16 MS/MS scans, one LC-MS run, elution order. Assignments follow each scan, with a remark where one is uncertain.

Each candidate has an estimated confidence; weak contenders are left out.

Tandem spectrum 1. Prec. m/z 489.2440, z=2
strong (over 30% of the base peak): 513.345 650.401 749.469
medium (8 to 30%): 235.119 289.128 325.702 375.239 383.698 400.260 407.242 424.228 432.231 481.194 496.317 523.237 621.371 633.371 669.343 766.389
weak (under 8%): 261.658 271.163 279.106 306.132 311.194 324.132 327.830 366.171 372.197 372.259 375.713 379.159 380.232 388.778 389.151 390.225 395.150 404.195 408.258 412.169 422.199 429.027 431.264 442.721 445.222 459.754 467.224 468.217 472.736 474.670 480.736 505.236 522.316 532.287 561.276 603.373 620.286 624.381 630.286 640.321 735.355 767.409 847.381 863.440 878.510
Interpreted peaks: 372.259 = y3 | 532.287 = y4 | 669.343 = y5 | 766.389 = y6 | 383.698 = y6++ | 863.440 = y7 | 432.231 = y7++ | 480.736 = parent-NH3++
Rank 1: NPPHC(+57.02)KPK
Estimated confidence: 80%

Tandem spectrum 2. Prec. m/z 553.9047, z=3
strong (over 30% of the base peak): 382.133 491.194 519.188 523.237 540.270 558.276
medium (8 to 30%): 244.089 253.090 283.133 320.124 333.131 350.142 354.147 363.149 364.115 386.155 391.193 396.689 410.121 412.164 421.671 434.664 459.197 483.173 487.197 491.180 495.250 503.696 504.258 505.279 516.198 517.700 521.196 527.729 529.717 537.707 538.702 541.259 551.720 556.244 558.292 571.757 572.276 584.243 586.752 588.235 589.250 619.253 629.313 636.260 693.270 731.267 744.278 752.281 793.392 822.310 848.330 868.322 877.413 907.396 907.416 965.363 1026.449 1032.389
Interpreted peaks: 558.292 = y5 | 629.313 = y6 | 396.689 = y7++ | 907.416 = y8 | 382.133 = b3 | 519.188 = b4 | 868.322 = b7 | 434.664 = b7++ | 516.198 = b8++ | 551.720 = b9++ | 540.270 = y5-H2O | 541.259 = y5-NH3 | 1026.449 = y9-H2O | 354.147 = a3 | 491.194 = a4 | 350.142 = internal-DHP | 584.243 = internal-PHN(+0.98)YA
Rank 1: HEDHPHN(+0.98)YAPANEK
Estimated confidence: 75%

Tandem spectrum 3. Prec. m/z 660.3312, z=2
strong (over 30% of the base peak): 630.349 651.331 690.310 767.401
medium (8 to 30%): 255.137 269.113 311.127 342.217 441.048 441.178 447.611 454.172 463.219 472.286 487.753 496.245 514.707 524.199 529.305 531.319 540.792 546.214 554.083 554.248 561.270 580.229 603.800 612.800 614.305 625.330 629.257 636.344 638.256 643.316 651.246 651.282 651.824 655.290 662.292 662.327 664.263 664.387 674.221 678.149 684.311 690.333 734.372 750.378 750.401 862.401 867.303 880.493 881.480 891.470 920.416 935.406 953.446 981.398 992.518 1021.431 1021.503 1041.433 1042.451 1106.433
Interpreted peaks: 472.286 = y4 | 529.305 = y5 | 630.349 = y6 | 561.270 = b5 | 690.310 = b6 | 651.331 = parent-H2O++ | 651.824 = parent-NH3++
Rank 1: VFAENETGLSRP
Estimated confidence: 40%

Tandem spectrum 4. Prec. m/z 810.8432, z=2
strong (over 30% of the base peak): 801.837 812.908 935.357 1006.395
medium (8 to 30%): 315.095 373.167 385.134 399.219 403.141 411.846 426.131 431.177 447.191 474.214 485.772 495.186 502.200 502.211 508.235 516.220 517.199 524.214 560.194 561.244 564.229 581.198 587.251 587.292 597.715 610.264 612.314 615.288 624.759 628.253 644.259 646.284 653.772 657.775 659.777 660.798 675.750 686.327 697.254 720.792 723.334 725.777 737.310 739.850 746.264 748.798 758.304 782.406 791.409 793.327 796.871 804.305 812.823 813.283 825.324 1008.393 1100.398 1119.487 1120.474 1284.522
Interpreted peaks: 447.191 = y3 | 646.284 = y5 | 935.357 = y7 | 1006.395 = y8 | 1119.487 = y9 | 624.759 = y10++ | 725.777 = y12++ | 373.167 = b4 | 502.211 = b5 | 615.288 = b6 | 686.327 = b7 | 758.304 = y6-NH3 | 495.186 = y8-NH3++ | 474.214 = a5 | 587.292 = a6 | 801.837 = parent-H2O++ | 403.141 = internal-ADSE
Rank 1: VADSELAC(+57.02)EQAHQY
Estimated confidence: 90%

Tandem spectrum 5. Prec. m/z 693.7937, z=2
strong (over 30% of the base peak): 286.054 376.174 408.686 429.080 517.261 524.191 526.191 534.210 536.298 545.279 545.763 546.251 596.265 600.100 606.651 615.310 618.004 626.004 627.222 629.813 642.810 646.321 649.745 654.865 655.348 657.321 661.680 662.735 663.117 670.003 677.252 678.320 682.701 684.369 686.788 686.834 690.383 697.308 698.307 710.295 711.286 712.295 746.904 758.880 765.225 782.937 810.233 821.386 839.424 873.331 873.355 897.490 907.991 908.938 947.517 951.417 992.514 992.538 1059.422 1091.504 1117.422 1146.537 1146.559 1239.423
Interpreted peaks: 524.191 = y4 | 710.295 = y6 | 873.355 = y7 | 1117.422 = y9
Rank 1: VAVDEYSVGC(+57.02)C(+57.02)K
Estimated confidence: 75%

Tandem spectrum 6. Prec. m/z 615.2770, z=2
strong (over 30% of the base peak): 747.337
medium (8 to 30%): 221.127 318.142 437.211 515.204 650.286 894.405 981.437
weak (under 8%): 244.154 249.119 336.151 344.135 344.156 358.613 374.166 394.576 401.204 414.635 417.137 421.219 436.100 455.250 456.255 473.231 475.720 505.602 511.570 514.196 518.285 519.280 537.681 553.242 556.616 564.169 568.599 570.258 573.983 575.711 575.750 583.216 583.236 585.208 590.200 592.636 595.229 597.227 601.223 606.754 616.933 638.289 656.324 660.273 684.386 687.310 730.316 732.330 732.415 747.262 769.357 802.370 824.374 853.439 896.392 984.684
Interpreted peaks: 650.286 = y5 | 747.337 = y6 | 894.405 = y7 | 981.437 = y8 | 249.119 = b2 | 336.151 = b3 | 473.231 = y4-NH3 | 730.316 = y6-NH3 | 318.142 = b3-H2O | 221.127 = a2
Rank 1: TFSFPC(+57.02)QQSK
Estimated confidence: 85%

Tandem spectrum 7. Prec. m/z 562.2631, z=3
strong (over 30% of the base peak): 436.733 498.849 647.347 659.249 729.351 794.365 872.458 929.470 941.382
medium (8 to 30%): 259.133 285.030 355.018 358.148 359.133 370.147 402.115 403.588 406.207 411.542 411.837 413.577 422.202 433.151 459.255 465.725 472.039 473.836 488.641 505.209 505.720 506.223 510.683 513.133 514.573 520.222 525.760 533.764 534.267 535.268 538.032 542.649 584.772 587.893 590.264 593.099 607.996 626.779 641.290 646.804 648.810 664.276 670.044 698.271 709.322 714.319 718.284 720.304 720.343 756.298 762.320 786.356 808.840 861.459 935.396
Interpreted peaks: 406.207 = y3 | 534.267 = y4 | 647.347 = y5 | 872.458 = y7 | 436.733 = y7++ | 929.470 = y8 | 533.764 = y9++ | 794.365 = y13++ | 505.209 = b4 | 756.298 = b6 | 720.304 = b12++ | 720.343 = y12-NH3++ | 370.147 = b6-NH3++
Rank 1: PMEFNHGPQLQC(+57.02)VK
Estimated confidence: 99%

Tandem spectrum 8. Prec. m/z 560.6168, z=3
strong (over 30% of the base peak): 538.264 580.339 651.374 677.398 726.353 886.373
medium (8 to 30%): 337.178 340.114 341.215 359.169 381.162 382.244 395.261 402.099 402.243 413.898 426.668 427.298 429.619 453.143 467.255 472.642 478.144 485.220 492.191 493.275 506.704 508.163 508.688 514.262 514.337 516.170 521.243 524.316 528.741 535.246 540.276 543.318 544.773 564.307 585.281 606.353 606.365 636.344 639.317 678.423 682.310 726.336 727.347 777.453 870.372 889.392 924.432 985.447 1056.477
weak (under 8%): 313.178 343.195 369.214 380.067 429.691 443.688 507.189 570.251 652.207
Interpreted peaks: 538.264 = y4 | 639.317 = y5 | 726.353 = y6 | 886.373 = y7 | 443.688 = y7++ | 985.447 = y8 | 1056.477 = y9 | 528.741 = y9++ | 585.281 = y10++ | 521.243 = y4-NH3 | 337.178 = b4-H2O | 493.275 = b6-H2O | 606.365 = b7-H2O | 677.398 = b8-H2O | 341.215 = internal-VGLA
Rank 1: T(-18.01)TGLVGLAVC(+57.02)STPHER
Estimated confidence: 20%
Alternatives: TT(-18.01)GLVGLAVC(+57.02)STPHER - 20%
Positional isomers that this scan does not fully resolve.

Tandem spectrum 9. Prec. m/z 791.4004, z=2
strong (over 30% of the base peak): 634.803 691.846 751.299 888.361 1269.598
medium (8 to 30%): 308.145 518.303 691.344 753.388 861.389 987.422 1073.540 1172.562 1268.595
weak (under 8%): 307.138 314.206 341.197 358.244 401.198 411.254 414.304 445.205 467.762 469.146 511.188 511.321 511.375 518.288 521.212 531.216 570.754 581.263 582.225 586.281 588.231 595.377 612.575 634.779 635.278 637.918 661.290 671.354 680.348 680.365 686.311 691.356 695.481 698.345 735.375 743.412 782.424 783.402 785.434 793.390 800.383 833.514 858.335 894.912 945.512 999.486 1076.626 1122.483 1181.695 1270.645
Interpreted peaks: 307.138 = y2 | 588.231 = y5 | 751.299 = y6 | 888.361 = y7 | 987.422 = y8 | 586.281 = y10++ | 1268.595 = y11 | 634.803 = y11++ | 691.356 = y12++ | 314.206 = b3 | 411.254 = b4 | 595.377 = b6 | 518.303 = internal-PAIVH | 1269.598 = y11 13C
Rank 1: SIIPAIVHYS(-18.01)PDC(+57.02)K
Estimated confidence: 45%
Alternatives: SIIPAIVHYSPD(-18.01)C(+57.02)K - 40%
Positional isomers that this scan does not fully resolve.

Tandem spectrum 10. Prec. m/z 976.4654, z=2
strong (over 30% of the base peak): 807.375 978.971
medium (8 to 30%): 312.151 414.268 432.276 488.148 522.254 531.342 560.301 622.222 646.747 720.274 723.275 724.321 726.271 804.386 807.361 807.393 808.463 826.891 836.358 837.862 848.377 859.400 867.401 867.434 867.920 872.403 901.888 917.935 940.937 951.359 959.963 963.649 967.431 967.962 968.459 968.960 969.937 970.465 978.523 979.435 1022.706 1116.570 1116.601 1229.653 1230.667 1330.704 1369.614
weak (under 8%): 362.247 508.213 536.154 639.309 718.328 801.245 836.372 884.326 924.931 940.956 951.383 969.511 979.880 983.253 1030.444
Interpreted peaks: 432.276 = y4 | 531.342 = y5 | 1116.601 = y10 | 1229.653 = y11 | 1330.704 = y12 | 867.434 = y15++ | 940.956 = y16++ | 622.222 = b5 | 723.275 = b6 | 836.358 = b7 | 951.383 = b8 | 414.268 = y4-H2O | 967.962 = parent-NH3++ | 968.459 = parent-NH3++ 13C | 968.960 = parent-NH3++ 13C2 | 1230.667 = y11 13C
Rank 1: AFQC(+57.02)DTLDNNEIVATIK
Estimated confidence: 99%

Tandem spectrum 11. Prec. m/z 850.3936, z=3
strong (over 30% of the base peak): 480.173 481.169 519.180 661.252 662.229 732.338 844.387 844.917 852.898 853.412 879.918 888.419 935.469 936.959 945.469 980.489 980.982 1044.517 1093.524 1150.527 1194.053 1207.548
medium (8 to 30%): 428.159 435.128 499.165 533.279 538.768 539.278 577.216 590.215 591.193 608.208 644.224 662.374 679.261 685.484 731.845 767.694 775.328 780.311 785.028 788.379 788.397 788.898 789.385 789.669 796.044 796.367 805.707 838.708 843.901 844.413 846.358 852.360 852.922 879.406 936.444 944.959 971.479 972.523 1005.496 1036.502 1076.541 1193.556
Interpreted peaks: 533.279 = y4 | 1005.496 = y9 | 1076.541 = y10 | 538.768 = y10++ | 731.845 = y13++ | 788.397 = y14++ | 852.922 = y15++ | 888.419 = y16++ | 944.959 = y17++ | 980.489 = y18++ | 1044.517 = y20++ | 1193.556 = y23++ | 796.044 = y23+++ | 519.180 = b5 | 590.215 = b6 | 661.252 = b7 | 843.901 = y15-H2O++ | 879.406 = y16-H2O++ | 879.918 = y16-NH3++ | 936.444 = y17-NH3++ | 971.479 = y18-H2O++ | 1093.524 = y21-NH3++ | 1150.527 = y22-NH3++ | 644.224 = b7-NH3 | 844.387 = parent-H2O+++ | 788.898 = y14++ 13C | 980.982 = y18++ 13C | 1194.053 = y23++ 13C
Rank 1: YS(-18.01)NDGAALAELEEQAASADKPNFR
Estimated confidence: 45%
Alternatives: YSND(-18.01)GAALAELEEQAASADKPNFR - 40%
Positional isomers that this scan does not fully resolve.

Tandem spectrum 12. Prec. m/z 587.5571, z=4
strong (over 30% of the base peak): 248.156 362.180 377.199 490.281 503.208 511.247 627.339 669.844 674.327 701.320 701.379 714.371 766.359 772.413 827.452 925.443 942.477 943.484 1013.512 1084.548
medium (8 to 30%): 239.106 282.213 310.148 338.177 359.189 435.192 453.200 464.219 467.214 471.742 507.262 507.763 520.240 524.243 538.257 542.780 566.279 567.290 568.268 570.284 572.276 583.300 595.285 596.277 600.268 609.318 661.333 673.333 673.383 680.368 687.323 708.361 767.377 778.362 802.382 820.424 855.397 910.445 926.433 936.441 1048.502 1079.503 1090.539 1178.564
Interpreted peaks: 248.156 = y2 | 377.199 = y3 | 490.281 = y4 | 627.339 = y5 | 714.371 = y6 | 827.452 = y7 | 942.477 = y8 | 471.742 = y8++ | 1013.512 = y9 | 507.262 = y9++ | 1084.548 = y10 | 542.780 = y10++ | 701.379 = b6 | 772.413 = b7 | 359.189 = y3-H2O | 925.443 = y8-NH3 | 570.284 = b5-H2O | 282.213 = a3 | 673.383 = a6 | 583.300 = parent-NH3++++ | 310.148 = internal-AHT | 338.177 = internal-LSH | 511.247 = internal-PGVAAD | 507.763 = y9++ 13C | 943.484 = y8 13C
Rank 1: LT(-18.01)LYDIAHTPGVAADLSHIETK
Estimated confidence: 50%
Alternatives: LTLYD(-18.01)IAHTPGVAADLSHIETK - 35%
Positional isomers that this scan does not fully resolve.

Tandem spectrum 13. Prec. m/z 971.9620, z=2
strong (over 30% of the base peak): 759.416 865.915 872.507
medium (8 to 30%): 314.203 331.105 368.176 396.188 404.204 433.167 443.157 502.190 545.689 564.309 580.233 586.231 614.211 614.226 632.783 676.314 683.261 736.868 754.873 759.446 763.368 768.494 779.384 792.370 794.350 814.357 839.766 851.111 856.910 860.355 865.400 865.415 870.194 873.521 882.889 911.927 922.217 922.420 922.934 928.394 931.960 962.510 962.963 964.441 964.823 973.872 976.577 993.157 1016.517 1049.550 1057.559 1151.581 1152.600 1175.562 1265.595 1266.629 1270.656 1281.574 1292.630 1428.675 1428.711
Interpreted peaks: 759.416 = y7 | 872.507 = y8 | 1265.595 = y11 | 1428.675 = y12 | 763.368 = y13++ | 865.415 = y15++ | 922.420 = y16++ | 1281.574 = b11 | 856.910 = y15-NH3++ | 962.963 = parent-H2O++ | 433.167 = internal-GPYD
Rank 1: VNFGPYDN(+0.98)YIPVSELSK
Estimated confidence: 75%

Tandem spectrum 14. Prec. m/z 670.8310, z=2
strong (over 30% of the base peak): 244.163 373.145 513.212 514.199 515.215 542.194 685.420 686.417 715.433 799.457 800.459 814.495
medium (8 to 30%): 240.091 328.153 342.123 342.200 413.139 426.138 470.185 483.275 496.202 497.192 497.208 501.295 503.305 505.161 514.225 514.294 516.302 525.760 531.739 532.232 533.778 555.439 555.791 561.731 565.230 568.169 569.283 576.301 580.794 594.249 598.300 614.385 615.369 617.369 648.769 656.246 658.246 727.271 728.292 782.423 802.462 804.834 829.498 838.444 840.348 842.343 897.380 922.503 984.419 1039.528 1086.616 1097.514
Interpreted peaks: none made
Rank 1: none found

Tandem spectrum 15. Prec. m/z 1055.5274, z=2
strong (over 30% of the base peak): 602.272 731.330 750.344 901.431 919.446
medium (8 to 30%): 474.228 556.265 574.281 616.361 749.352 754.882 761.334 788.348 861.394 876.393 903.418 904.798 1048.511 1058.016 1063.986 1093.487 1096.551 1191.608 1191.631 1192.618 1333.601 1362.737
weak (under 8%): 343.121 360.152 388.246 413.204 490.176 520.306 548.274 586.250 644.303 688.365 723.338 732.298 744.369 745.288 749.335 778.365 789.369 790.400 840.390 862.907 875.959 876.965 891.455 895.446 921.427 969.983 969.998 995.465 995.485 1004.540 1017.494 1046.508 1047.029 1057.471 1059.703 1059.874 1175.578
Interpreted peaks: 388.246 = y3 | 616.361 = y5 | 995.485 = y8 | 1191.631 = y10 | 602.272 = b6 | 749.352 = b7 | 919.446 = b9 | 343.121 = b4-H2O | 731.330 = b7-H2O | 788.348 = b8-H2O | 901.431 = b9-H2O | 574.281 = a6 | 891.455 = a9 | 1046.508 = parent-H2O++ | 1047.029 = parent-NH3++
Rank 1: SSGEQLFGLPVTDYEVLQK
Estimated confidence: 90%

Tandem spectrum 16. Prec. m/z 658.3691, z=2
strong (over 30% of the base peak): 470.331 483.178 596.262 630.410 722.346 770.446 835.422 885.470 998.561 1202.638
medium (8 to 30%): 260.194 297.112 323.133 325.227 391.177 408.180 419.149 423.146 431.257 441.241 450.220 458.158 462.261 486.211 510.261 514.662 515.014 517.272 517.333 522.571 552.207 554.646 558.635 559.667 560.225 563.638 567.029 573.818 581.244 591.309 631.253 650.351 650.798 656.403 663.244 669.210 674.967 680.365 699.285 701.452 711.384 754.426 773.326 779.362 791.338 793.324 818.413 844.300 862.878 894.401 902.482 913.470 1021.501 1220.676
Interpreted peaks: 260.194 = y2 | 470.331 = y4 | 656.403 = y5 | 770.446 = y6 | 885.470 = y7 | 998.561 = y8 | 1202.638 = y10 | 431.257 = b4
Rank 1: IGFLDNWPLLK
Estimated confidence: 99%

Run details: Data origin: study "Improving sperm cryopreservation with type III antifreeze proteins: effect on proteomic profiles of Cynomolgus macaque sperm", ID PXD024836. The study asks how antifreeze protein III (AFP III) protects cynomolgus macaque sperm during cryopreservation. Sperm proteomes of three groups were compared: fresh sperm, sperm frozen-thawed without AFP III, and sperm frozen-thawed with 0.1 µg/ml AFP III. Sample conditions: organism: Macaca fascicularis; material: sperm. Proteins were subjected to digestion with trypsin. Measured on timsTOF Pro.